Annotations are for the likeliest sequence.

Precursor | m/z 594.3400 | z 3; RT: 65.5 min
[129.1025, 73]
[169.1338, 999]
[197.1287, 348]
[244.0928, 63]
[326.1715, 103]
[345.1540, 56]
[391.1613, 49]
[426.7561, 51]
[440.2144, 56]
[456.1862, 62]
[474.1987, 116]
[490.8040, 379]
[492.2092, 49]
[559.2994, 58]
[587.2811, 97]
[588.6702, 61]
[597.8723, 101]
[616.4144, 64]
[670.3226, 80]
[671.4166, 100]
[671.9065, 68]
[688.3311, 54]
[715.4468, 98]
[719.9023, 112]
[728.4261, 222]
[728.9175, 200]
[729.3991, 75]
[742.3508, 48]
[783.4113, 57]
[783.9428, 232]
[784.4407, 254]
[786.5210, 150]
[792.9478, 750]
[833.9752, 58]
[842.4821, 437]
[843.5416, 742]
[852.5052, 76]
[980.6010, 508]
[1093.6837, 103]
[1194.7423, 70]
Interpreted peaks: 616.4144 is y(5)+, 786.5210 is y(7)+, 843.5416 is y(8)+, 980.6010 is y(9)+, 490.8040 is y(9)++, 1093.6837 is y(10)+, 1194.7423 is y(11)+, 597.8723 is y(11)++, 728.4261 is y(13)++, 792.9478 is y(14)++, 842.4821 is y(15)++, 197.1287 is b(2)+, 326.1715 is b(3)+, 440.2144 is b(4)+, 587.2811 is b(5)+, 688.3311 is b(6)+, 129.1025 is y(1)-H2O+, 783.9428 is y(14)-H2O++, 784.4407 is y(14)-NH3++, 833.9752 is y(15)-NH3++, 670.3226 is b(6)-H2O+, 783.4113 is b(7)-H2O+, 169.1338 is a(2)+, 588.6702 is precursor-NH3+++, 244.0928 is internal EN, 391.1613 is internal ENF, 492.2092 is internal ENFT
Match: PVENFTIHGGLSRILK
Certainty: confident, 99%
Modified residues: none
Molecular formula: C81H133N23O22
Error: -0.8 ppm
Source protein: 2-oxoglutarate dehydrogenase complex component E1 (Ogdh, Q60597)
Residues: 625-640
Measured neutral mass: 1779.998 Da
Termini: one end was not made by the enzyme

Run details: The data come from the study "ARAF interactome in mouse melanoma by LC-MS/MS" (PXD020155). Source organism: Mus musculus. Sample details: strain: NRAS-mutated mouse melanoma cells; material: cultured melanoma cells; medium: HAM F-12 with 10% fetal bovine serum; extract: anti-ARAF immunoprecipitation, on-bead tryptic digest. Digestion: trypsin. The spectra come from Q Exactive HF-X, and fragmentation was by HCD.